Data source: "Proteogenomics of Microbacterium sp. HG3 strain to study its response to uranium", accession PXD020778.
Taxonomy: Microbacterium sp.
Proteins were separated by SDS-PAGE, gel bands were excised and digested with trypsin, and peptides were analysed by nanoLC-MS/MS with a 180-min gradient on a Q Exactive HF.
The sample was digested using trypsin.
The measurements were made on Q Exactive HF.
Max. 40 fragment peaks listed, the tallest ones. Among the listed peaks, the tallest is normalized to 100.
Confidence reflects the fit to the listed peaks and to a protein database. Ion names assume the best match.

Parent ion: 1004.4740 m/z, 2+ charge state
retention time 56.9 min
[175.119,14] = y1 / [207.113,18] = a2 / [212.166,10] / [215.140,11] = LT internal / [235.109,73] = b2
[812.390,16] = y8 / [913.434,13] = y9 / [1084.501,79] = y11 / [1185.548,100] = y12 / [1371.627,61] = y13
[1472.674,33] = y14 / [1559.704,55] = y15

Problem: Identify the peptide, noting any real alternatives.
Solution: {"YALTSTWTGNTGTGTTGYR": 0.99}

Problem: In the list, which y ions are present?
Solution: y1, y8, y9, y11, y12, y13, y14 and y15.